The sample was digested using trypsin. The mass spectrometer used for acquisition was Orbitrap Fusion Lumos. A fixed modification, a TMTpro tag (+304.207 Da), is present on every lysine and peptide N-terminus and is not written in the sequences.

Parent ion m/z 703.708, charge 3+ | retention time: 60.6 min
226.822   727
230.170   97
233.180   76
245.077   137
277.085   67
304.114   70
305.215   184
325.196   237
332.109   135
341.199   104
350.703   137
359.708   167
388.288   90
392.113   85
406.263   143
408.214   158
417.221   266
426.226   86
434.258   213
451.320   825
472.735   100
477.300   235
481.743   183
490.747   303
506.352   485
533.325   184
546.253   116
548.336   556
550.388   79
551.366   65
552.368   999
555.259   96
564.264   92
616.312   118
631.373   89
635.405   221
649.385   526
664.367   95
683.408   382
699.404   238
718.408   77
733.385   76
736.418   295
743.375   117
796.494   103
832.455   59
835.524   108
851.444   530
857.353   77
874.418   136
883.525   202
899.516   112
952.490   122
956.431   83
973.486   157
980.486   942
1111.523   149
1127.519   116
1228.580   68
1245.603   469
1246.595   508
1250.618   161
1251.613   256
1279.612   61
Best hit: TAATSDEM(ox)VSLMTK
Conf.: almost certain
Theoretical neutral mass: 2108.0990 Da; Intensity explained: 48%; Bonds covered: 13 of 13
Peak identities:
y1: 451.320
y2: 552.368
y3: 683.408
y4: 796.494
y5: 883.525
b1: 406.263
b2: 477.300
b3: 548.336
b4: 649.385
b5: 736.418
b6: 851.444
b7: 980.486
b8: 1127.519
b4-H2O: 631.373
b5-H2O: 718.408
a7: 952.490
DE internal: 245.077
EM(ox) internal: 277.085
TSD internal: 304.114
SDE internal: 332.109
DEM(ox) internal: 392.113
whole tag: 305.215